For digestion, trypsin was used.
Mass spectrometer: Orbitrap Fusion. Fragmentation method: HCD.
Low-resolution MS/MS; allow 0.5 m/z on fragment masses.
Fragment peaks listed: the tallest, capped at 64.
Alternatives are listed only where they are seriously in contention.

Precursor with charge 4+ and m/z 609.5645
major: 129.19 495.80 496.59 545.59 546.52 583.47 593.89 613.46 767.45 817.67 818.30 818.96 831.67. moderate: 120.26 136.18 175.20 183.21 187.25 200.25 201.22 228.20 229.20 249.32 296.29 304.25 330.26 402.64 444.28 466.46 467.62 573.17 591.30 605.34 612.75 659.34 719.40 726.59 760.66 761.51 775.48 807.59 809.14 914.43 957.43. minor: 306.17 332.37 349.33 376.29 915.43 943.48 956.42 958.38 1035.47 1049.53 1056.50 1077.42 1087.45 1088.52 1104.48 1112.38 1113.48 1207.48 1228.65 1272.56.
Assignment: RDATFKPDYLDGLVM[+15.9949]HVEKGK
Match confidence: 0.99
Calculated monoisotopic mass: 2434.2315 Da; Precursor error: -1.1 ppm; Bonds covered: 10 of 20; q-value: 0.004
Marked peaks: 332.37 y3; 349.33 y6^2+; 943.48 y8; 1056.50 y9; 1113.48 y10; 1228.65 y11; 760.66 y20^3+; 591.30 b5; 296.29 b5^2+; 719.40 b6; 466.46 b8^2+; 1207.48 b10; 187.25 y2-NH3; 1077.42 b9-NH3; 129.19 a1 or y1-H2O; 444.28 b4 or y4-NH3; 573.17 y15^3+ or b5-H2O; 605.34 p-H2O^4+; 120.26 immonium F; 136.18 immonium Y